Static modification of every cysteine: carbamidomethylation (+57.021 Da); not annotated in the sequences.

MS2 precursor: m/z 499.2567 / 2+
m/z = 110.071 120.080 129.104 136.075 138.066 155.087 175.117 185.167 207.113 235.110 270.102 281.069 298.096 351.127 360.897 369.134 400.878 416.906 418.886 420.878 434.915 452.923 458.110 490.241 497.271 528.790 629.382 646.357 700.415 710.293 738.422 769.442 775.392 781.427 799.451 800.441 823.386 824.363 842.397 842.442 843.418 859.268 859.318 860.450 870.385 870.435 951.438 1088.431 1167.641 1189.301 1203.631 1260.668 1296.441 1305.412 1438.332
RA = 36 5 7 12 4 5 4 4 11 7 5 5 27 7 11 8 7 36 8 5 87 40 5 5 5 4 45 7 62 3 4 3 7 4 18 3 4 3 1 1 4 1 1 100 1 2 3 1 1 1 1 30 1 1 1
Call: HCAPLMLR
Chance of being right: 85%
Alternatives: HCAPIMLR, 15%
I/L variants: identical fragment masses.
Mods: only the fixed ones; Calculated monoisotopic mass: 996.4997 Da; Error: -0.9 ppm; Cleavages seen: 4 of 7; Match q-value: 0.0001; Neutral mass: 996.499 Da
What each peak is (top candidate):
  110.07 immonium H
  175.12 y1
  270.10 a2
  298.10 b2
  351.13 b3-H2O
  369.13 b3
  629.38 y5
  700.42 y6
  823.39 b7
  843.42 y7-NH3
  860.45 y7

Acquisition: Derived from Actinidia chinensis. Experimental condition: material: extracellular vesicles from pollen; treatment: germinated pollen; medium: germination medium (10% sucrose, boric acid, calcium nitrate). Digestion: trypsin. Data were collected on TripleTOF 6600.